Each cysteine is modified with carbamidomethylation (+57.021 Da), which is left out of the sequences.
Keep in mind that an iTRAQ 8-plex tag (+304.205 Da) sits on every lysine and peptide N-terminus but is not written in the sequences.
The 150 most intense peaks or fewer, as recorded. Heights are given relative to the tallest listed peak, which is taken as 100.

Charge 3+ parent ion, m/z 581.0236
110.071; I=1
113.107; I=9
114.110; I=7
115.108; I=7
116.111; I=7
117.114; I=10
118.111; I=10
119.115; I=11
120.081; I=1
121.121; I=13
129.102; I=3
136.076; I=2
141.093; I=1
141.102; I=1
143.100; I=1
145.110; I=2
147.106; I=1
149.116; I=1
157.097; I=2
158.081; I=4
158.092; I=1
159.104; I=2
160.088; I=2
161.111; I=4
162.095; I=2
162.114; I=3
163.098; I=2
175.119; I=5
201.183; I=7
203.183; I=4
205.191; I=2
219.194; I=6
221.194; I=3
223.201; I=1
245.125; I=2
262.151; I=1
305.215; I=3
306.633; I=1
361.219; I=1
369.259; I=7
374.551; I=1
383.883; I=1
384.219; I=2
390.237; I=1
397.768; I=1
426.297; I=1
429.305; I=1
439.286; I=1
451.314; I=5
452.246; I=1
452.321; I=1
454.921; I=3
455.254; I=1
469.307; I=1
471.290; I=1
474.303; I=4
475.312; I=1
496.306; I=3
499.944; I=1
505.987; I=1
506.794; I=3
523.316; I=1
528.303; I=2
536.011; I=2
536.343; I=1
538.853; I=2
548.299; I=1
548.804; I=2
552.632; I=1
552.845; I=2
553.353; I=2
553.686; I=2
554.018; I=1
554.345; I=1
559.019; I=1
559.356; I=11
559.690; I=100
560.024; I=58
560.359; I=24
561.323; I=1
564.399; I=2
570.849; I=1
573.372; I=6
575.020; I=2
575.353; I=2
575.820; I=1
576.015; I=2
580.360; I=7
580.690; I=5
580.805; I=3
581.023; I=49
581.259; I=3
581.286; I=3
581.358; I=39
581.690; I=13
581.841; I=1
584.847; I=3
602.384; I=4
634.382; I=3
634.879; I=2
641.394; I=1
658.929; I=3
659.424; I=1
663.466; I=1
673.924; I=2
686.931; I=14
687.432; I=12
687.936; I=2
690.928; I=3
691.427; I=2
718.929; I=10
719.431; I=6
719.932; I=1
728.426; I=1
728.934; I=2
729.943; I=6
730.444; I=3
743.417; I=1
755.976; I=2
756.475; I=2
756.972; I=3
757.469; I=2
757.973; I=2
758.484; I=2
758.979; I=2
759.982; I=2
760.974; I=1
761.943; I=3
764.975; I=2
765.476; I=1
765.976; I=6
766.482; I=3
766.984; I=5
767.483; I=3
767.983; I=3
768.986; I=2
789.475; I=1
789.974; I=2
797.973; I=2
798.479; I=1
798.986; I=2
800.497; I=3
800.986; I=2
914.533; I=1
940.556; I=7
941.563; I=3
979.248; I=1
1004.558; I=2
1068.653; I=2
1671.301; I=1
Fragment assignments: -
Likeliest peptide: no peptide assigned
Measured neutral mass: 1740.049 Da

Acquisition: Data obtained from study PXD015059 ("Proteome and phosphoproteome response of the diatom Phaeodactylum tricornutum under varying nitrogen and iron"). This sample is of Phaeodactylum tricornutum origin. The sample: material: cells; fraction: fraction 4. Mass spectrometer: LTQ Orbitrap Velos.